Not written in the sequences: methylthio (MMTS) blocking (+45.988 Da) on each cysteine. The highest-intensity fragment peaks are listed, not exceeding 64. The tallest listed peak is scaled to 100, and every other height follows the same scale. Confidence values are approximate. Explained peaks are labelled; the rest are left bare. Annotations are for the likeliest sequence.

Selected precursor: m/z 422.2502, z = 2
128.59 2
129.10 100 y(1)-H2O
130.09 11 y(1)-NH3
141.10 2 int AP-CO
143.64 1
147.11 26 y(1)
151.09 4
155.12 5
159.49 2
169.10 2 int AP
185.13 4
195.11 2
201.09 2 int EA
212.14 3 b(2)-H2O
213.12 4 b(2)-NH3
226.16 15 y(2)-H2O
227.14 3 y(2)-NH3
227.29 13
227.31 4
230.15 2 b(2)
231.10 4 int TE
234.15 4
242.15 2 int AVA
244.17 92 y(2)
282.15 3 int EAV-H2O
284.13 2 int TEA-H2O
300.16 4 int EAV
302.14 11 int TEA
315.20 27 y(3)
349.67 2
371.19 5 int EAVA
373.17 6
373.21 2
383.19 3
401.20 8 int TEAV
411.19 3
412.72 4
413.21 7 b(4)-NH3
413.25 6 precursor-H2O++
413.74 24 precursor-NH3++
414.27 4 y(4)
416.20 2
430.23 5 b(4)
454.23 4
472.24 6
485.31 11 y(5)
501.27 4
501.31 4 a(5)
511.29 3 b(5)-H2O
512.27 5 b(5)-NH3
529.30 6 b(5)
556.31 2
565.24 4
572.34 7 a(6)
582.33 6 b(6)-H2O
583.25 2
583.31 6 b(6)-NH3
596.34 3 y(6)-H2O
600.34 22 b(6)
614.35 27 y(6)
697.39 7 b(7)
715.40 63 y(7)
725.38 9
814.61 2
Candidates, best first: {"KTEAVAPK": 0.99}
Mods: none | Formula: C37H66N10O12 | Calculated monoisotopic mass: 842.4862 Da | Matched intensity: 85% | Bond coverage: 7 of 7 | Protein match: Probable ADP-ribosylation factor GTPase-activating protein AGD6 (AGD6, Q9M354) | Location: 399-406 | Organism: Arabidopsis thaliana

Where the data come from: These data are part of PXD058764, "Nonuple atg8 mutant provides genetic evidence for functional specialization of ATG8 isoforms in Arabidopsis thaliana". Taxonomy: Arabidopsis thaliana. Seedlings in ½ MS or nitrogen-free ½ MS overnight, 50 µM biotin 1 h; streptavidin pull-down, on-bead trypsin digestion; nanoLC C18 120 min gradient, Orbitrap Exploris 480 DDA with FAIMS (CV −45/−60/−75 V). The peptides result from digestion with trypsin. Spectra were recorded on Orbitrap Exploris 480 using HCD fragmentation.